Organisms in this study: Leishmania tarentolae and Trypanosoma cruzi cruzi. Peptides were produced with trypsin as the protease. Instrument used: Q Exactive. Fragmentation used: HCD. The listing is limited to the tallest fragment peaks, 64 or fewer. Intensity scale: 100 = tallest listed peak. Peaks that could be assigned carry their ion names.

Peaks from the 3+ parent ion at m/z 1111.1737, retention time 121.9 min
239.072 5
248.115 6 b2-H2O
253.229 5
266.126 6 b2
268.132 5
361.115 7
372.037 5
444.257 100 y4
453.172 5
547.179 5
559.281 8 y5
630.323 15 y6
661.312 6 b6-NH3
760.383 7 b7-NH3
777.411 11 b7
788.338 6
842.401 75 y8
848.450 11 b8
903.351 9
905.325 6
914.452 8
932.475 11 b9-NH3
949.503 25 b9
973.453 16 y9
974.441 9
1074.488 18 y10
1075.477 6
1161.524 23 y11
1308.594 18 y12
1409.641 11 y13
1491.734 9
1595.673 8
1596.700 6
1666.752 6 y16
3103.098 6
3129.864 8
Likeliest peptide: QHPIMAVATPSTAC(+57.02)AEADATFSTMPDADPATR
Confidence in the match: 90%
Precursor error: +1.1 ppm
Matched intensity: 76%
Backbone bonds with an ion: 14 of 31
From protein: Uncharacterized protein (LtaPh_1604200, A0A640KEA1)
Taxon: Leishmania tarentolae
Observed mass: 3330.499 Da